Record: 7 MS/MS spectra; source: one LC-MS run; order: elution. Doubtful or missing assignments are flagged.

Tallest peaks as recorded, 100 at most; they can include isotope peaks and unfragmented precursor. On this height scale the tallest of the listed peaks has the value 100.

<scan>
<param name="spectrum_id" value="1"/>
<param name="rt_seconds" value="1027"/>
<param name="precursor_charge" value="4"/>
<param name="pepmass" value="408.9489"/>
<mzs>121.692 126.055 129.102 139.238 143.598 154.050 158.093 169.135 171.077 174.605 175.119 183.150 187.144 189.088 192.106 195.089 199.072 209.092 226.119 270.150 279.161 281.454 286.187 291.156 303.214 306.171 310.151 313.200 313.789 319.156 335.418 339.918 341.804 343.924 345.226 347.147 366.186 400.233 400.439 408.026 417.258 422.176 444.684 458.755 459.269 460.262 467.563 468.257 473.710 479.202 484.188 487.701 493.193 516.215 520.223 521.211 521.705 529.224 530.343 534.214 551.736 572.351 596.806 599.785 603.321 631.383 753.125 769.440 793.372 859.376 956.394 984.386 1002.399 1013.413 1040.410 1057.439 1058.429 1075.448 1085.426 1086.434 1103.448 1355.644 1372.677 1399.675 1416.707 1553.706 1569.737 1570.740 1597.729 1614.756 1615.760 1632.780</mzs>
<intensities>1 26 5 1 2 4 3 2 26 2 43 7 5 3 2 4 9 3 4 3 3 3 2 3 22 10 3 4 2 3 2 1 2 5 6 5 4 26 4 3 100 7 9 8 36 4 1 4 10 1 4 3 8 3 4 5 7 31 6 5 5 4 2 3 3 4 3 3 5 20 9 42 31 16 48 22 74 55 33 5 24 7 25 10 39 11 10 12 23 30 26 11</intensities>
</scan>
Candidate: ESPLHGTQNTINKR with a calcium ion in place of two protons (+37.947 Da); the site is not settled [probable, 90%]
Annotation: y2-NH3²⁺ 143.598, y1-NH3 158.093, y1 175.119, y2-NH3 286.187, y2 303.214, y3-NH3 400.233, y3 417.258, b8²⁺ 444.684, y12³⁺ 460.262, b9-NH3²⁺ 493.193, y4 530.343, b9-H2O 984.386, b9 1002.399, a10 1075.448, b10-H2O 1085.426, b10-H2O M+1 1086.434, b10 1103.448, prec 1632.780

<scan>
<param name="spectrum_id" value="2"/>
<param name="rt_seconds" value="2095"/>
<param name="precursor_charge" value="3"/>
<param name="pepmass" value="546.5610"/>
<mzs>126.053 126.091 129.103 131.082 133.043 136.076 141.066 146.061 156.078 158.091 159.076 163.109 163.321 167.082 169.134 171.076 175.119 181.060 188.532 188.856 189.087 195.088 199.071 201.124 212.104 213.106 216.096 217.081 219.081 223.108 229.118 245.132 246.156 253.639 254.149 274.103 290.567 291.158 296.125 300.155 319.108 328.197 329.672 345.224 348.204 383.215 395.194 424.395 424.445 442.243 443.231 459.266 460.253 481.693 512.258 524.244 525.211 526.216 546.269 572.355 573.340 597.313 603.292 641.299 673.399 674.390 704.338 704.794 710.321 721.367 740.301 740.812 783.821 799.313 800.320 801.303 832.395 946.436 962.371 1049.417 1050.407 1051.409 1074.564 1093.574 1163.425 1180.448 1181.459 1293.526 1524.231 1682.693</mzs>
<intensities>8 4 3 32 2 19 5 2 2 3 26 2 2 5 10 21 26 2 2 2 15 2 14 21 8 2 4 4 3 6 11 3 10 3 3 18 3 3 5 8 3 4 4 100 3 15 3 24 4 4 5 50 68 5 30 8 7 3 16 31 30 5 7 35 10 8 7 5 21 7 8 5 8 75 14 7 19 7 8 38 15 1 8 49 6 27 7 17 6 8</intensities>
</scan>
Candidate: ASADLM[Oxidation]S[Dehydrated]YC[Carbamidomethyl]EEHAR [probable, 85%] / something else [outside chance, 15%]
Annotation: a2 131.082, imm C(cam) 133.043, imm Y 136.076, b2-H2O 141.066, y1-NH3 158.091, b2 159.076, y1 175.119, b3-H2O 212.104, b3-H2O M+1 213.106, y2 246.156, internal SAD 274.103, internal ADL 300.155, y3 383.215, y4 512.258, y5 641.299, y12²⁺ 740.301, y13²⁺ 783.821, y9-NH3 1163.425, y9 1180.448, y9 M+1 1181.459, y10 1293.526

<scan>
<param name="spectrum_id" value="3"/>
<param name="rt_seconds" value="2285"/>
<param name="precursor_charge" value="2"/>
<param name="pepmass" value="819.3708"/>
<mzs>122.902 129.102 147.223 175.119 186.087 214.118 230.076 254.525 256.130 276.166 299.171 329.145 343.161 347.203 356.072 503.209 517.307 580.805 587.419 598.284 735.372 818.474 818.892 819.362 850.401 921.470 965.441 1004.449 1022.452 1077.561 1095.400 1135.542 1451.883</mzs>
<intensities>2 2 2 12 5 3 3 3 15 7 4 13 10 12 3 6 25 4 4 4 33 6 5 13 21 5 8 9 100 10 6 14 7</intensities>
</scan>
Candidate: IGAVNC[Carbamidomethyl]GDDRMLC[Carbamidomethyl]R at M+1 [favoured, 70%] / something else [outside chance, 30%]
Annotation: y1 175.119, internal VN 214.118, y8-NH3²⁺ 503.209, y5 735.372, y6 850.401, y7 965.441, y8-H2O 1004.449, y8 1022.452

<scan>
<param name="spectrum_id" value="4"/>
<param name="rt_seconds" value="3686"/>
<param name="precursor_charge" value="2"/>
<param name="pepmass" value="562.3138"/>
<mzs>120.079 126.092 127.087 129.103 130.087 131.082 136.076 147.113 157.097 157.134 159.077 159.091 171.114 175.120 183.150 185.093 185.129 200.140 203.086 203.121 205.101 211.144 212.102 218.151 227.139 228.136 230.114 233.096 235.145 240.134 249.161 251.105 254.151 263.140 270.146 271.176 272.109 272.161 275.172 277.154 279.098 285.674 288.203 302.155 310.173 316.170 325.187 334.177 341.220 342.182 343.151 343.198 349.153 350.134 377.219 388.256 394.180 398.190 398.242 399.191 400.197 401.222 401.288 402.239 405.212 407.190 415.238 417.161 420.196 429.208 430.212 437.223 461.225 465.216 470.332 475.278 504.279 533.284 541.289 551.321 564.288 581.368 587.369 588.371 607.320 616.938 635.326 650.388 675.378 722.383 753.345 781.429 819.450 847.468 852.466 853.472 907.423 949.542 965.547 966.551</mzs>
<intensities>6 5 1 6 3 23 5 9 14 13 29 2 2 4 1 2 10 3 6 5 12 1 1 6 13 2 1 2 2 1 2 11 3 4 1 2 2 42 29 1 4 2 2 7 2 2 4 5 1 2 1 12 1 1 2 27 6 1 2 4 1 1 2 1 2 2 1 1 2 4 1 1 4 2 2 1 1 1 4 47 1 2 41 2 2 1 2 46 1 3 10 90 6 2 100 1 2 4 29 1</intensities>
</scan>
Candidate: SALAMVYLGAK [secure, 99%]
Annotation: y1-H2O 129.103, y1-NH3 130.087, a2 131.082, imm Y 136.076, y1 147.113, internal AL-CO 157.134, b2 159.077, internal LG 171.114, internal AL 185.129, y2-H2O 200.140, internal AM 203.086, y2 218.151, internal VY-CO 235.145, internal YL-CO 249.161, b3-H2O 254.151, internal VY 263.140, b3 272.161, y3 275.172, internal YL 277.154, internal AMV 302.155, internal LAM 316.170, b4-H2O 325.187, internal YLG 334.177, b4 343.198, y4 388.256, internal MVY 394.180, internal YLGA 405.212, internal LAMV 415.238, internal AMVY 465.216, y5 551.321, y6 650.388, y7 781.429, y8 852.466, y8 M+1 853.472, y9 965.547, y9 M+1 966.551

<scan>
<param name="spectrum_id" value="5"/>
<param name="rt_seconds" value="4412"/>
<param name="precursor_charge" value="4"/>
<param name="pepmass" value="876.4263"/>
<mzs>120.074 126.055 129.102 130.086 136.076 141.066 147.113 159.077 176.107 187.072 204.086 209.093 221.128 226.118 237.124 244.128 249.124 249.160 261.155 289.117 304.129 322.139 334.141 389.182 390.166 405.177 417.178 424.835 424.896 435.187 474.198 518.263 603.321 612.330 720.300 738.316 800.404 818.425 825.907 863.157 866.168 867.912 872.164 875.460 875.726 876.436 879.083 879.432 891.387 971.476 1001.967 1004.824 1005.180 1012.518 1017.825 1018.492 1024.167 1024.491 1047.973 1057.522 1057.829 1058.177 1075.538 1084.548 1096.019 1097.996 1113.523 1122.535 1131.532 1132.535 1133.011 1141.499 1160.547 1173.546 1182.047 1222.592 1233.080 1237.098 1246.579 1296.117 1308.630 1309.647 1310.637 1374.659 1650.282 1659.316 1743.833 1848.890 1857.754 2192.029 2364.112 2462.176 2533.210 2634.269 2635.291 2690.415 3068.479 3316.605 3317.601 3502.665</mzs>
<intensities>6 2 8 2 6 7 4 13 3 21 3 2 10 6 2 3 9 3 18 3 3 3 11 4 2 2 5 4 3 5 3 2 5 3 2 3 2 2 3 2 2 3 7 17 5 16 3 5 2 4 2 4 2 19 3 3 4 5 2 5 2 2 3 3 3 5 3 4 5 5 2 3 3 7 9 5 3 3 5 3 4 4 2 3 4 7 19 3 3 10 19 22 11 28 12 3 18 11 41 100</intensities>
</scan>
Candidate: GEFTGTYITAVTATSNEIKES[Phospho]PLHGTQNTINK [probable, 85%] / something else [outside chance, 15%]
Annotation: y1-H2O 129.102, y1-NH3 130.086, imm Y 136.076, y1 147.113, a2 159.077, b2 187.072, internal FT-CO 221.128, y2-NH3 244.128, internal FT 249.124, y2 261.155, internal GTY-H2O 304.129, internal GTY 322.139, b3 334.141, b4-H2O 417.178, b4 435.187, b5-H2O 474.198, y11-NH3²⁺ 603.321, b7-H2O 738.316, y7 818.425, prec-NH3⁴⁺ 872.164, y17²⁺ 1001.967, y9 1012.518, b20²⁺ 1057.522, y19²⁺ 1096.019, b11-H2O 1122.535, y20²⁺ 1131.532, y21-NH3²⁺ 1173.546, y21²⁺ 1182.047, y22-H2O²⁺ 1222.592, b23-H2O²⁺ 1237.098, y24-H2O²⁺ 1308.630, y30-NH3²⁺ 1650.282, b17 1743.833, y22 2462.176, y23 2533.210, y24 2634.269, y24 M+1 2635.291, y28 3068.479, y30 3316.605, prec 3502.665

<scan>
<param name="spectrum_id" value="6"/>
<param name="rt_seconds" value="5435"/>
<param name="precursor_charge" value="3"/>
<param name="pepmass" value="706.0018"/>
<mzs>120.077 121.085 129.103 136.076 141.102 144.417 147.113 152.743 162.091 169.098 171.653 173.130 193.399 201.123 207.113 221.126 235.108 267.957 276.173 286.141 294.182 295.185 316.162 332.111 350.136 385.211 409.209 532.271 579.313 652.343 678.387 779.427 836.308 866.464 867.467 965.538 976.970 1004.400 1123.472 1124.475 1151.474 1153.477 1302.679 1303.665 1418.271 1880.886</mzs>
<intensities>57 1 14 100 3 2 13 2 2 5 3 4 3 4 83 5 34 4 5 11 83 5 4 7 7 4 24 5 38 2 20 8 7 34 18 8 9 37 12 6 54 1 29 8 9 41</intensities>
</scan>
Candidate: YADDTFTPAFVSTVGIDFK, carrying a sodium ion in place of a proton (+21.982 Da) at an undetermined site [probable, 90%]
Annotation: y1-H2O 129.103, imm Y 136.076, internal PA-CO 141.102, y1 147.113, internal PA 169.098, internal TV-CO 173.130, internal TV 201.123, a2 207.113, b2 235.108, y2-H2O 276.173, internal GID 286.141, y2 294.182, y2 M+1 295.185, b3 350.136, internal VGID 385.211, y3 409.209, y5 579.313, y6 678.387, y7 779.427, b7 836.308, y8 866.464, y8 M+1 867.467, y9 965.538, y18²⁺ 976.970, b9 1004.400, a10 1123.472, a10 M+1 1124.475, b10 1151.474

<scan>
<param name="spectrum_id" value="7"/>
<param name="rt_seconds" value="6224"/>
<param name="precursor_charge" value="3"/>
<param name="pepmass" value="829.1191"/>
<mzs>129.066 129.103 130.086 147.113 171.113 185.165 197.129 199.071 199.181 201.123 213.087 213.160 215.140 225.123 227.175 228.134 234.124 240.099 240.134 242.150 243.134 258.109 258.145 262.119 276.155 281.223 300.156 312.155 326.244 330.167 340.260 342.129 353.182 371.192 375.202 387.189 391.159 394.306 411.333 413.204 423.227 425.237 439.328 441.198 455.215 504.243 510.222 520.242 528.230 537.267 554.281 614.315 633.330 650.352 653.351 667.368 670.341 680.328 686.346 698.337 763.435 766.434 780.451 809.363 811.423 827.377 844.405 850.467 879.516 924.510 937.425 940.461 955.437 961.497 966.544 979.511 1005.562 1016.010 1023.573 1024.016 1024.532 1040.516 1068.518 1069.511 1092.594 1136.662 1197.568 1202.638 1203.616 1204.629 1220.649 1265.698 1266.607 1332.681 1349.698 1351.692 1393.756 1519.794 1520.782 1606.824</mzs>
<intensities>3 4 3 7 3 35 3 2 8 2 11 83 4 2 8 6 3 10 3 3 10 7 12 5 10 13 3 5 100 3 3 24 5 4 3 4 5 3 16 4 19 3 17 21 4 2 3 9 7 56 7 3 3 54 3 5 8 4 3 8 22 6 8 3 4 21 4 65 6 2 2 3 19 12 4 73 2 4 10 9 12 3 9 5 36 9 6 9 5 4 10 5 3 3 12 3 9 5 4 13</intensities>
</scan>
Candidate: LVLLPDEVSGLEQLESIINFEK [secure, 99%]
Annotation: y1-H2O 129.103, y1-NH3 130.086, y1 147.113, internal GL 171.113, a2 185.165, internal LL-CO 199.181, internal SI 201.123, internal PD 213.087, b2 213.160, internal LE-CO 215.140, internal LE-H2O 225.123, internal LL 227.175, internal IN 228.134, internal NF-CO 234.124, internal EQ-H2O 240.099, internal QL 242.150, internal LE 243.134, internal EQ 258.109, y2-H2O 258.145, internal NF 262.119, y2 276.155, internal GLE 300.156, internal LES-H2O 312.155, b3 326.244, internal LES 330.167, internal PDE 342.129, internal LEQ-H2O 353.182, internal LEQ 371.192, internal INF 375.202, internal SGLE 387.189, internal NFE 391.159, a4 411.333, y3 423.227, b4 439.328, internal PDEV 441.198, internal LPDE 455.215, internal INFE 504.243, y4-NH3 520.242, internal PDEVS 528.230, y4 537.267, y5-NH3 633.330, y5 650.352, y6 763.435, b7 780.451, y7 850.467, b8 879.516, y8-H2O 961.497, b9 966.544, y8 979.511, b10-H2O 1005.562, b10 1023.573, y18²⁺ 1024.016, y9 1092.594, b11 1136.662, y10-H2O 1202.638, y10-NH3 1203.616, y10-NH3 M+1 1204.629, y10 1220.649, b12 1265.698, y11 1349.698, b13 1393.756, y13 1519.794, y14 1606.824

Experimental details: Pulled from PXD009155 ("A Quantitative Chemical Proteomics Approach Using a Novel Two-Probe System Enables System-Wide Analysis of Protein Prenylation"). Organisms in this study: Homo sapiens and Mus musculus. Proteins were subjected to digestion with trypsin. Mass spectrometer: Q Exactive.